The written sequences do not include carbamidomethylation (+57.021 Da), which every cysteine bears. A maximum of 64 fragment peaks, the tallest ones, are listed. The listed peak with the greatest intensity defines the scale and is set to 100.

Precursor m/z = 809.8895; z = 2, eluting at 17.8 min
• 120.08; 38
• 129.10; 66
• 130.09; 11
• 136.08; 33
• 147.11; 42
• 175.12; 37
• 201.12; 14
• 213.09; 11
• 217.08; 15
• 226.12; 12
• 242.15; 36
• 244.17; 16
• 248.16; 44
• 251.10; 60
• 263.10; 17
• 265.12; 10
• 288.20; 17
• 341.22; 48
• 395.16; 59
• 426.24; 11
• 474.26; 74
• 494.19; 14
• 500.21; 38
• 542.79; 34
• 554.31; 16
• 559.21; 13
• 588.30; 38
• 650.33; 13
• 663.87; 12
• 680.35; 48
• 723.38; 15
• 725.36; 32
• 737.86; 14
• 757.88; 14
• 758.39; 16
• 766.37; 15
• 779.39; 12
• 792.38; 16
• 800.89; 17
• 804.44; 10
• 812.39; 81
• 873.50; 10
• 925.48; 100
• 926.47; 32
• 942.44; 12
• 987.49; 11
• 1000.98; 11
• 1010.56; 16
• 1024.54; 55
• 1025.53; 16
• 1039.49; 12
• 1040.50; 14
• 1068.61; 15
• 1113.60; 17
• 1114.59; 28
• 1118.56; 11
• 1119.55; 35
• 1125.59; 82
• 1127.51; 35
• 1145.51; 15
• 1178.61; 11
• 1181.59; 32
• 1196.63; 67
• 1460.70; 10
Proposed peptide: SGN[+0.9840]YATVISHNPETK
Estimated confidence: firm, 99%
Modifications: deamidation on N3
Theoretical neutral mass: 1617.7635 Da
Cleavages seen: 13 of 14
From protein: Large ribosomal subunit protein uL2 (RPL8, P62917)
Position in protein: 130-144
Species: Homo sapiens
Precursor neutral mass: 1617.764 Da
Peaks accounted for:
* 129.10 = y1-H2O
* 130.09 = y1-NH3
* 136.08 = immonium Y
* 147.11 = y1
* 201.12 = internal TV
* 248.16 = y2
* 474.26 = y4
* 494.19 = b5
* 588.30 = y5
* 680.35 = y12 2+
* 725.36 = y6
* 737.86 = y13 2+
* 766.37 = y14 2+
* 800.89 = precursor-H2O 2+
* 812.39 = y7
* 925.48 = y8
* 1024.54 = y9
* 1125.59 = y10
* 1127.51 = b11-H2O
* 1145.51 = b11
* 1178.61 = y11-H2O
* 1196.63 = y11

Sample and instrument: The sample was prepared from Homo sapiens. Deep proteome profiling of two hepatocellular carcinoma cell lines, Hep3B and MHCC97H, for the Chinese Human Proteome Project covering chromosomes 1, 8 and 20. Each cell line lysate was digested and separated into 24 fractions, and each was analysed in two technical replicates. Frag. method: HCD.